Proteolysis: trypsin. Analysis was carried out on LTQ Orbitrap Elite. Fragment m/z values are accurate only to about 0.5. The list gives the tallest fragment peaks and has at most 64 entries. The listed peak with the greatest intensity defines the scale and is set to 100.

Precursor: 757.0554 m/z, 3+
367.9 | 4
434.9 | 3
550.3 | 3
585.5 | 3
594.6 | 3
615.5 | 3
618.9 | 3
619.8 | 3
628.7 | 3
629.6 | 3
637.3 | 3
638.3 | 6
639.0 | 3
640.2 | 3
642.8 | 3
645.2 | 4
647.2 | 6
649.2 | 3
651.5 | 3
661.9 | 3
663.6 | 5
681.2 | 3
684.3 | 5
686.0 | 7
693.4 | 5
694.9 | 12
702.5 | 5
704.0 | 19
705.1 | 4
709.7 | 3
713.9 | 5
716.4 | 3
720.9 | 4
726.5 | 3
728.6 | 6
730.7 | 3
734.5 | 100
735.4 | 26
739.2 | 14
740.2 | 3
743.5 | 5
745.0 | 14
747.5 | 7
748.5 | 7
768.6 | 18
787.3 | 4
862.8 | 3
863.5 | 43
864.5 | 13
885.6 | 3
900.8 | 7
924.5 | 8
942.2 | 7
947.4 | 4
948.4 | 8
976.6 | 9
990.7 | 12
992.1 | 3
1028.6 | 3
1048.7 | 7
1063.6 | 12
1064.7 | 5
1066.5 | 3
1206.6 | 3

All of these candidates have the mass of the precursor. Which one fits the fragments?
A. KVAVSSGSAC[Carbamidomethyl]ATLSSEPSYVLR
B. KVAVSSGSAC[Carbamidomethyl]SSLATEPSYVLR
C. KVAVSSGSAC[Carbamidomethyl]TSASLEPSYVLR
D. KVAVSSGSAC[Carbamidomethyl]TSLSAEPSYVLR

Option: C; peptide: KVAVSSGSAC[Carbamidomethyl]TSASLEPSYVLR.

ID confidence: 0.99
Peak assignments: y4 (550.3), y5 (637.3), y12^2 (661.9), b15-18^2 (694.9), b15^2 (704.0), y6 (734.5), y6 isotope (735.4), b16^2 or y14-18^2 (768.6), y7 (863.5), y7 isotope (864.5), b19^2 (942.2), b10 (947.4), y8 (976.6), y9 (1063.6), y9 isotope (1064.7), b13 (1206.6)